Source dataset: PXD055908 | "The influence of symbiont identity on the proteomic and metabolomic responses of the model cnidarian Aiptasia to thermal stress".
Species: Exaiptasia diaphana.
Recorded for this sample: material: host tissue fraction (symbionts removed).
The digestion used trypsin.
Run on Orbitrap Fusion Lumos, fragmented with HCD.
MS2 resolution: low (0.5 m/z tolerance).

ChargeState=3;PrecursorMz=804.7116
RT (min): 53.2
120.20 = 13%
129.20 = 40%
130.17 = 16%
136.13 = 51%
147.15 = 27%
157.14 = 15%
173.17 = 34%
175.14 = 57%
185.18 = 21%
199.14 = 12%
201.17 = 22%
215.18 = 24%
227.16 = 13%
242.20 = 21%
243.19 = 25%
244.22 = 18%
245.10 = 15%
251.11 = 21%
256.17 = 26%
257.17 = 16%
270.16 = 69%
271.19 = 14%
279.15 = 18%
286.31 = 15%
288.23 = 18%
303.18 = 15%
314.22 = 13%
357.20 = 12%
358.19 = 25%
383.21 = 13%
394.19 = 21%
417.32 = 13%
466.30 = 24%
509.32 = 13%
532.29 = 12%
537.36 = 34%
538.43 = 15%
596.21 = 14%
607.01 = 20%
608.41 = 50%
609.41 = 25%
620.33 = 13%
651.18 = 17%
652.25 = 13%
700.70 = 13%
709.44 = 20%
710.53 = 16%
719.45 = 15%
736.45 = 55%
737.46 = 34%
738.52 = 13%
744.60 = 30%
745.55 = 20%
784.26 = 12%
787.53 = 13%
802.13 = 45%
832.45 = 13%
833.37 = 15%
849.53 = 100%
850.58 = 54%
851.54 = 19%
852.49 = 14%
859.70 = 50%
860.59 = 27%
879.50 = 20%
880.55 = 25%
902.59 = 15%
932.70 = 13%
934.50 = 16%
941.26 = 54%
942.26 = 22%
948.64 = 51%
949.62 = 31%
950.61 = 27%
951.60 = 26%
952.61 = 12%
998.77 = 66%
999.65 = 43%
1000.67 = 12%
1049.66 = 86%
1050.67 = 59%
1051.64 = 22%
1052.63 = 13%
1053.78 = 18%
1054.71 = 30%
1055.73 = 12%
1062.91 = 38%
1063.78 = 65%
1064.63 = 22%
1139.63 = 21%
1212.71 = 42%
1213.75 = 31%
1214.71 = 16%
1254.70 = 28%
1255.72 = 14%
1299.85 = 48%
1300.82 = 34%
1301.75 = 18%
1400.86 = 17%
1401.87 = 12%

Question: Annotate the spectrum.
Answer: y2 +KR at 303.18, y3 +Y at 466.30, y4 +A at 537.36, y5 +A at 608.41, y6 +Q at 736.45, y7 +L at 849.53, y8 +V at 948.64, y9 +T at 1049.66, y10 +Y at 1212.71, y10^2 at 607.01, y11 +S at 1299.85, y12 +T at 1400.86, y13^2 +S at 744.60, y14^2 +D at 802.13, y15^2 +D at 859.70, y16^2 +Y at 941.26, y17^2 +D at 998.77, y18^2 +E at 1062.91, b3 +SSI at 288.23, b4 +E at 417.32, b5 +D at 532.29, y6-NH3 at 719.45, b3-H2O at 270.16, a2 at 147.15, b2-H2O or y1-H2O at 157.14, y1 or b2 at 175.14, imm Y at 136.13, y4 isotope at 538.43, y5 isotope at 609.41, y6 isotope at 737.46, y7 isotope at 850.58, y8 isotope at 949.62, y9 isotope at 1050.67, y10 isotope at 1213.75, y11 isotope at 1300.82, y12 isotope at 1401.87

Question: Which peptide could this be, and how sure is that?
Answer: SSIEDYDDSTSYTVLQAAYKR - 0.99

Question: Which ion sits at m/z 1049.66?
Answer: That peak, m/z 1049.66, is y9: the last 9 residues (TVLQAAYKR), charge 1+.

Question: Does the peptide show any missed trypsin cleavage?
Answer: Missed after K20; count 1.

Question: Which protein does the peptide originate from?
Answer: Uncharacterized protein (A0A913WWE5), residues 2527 to 2547.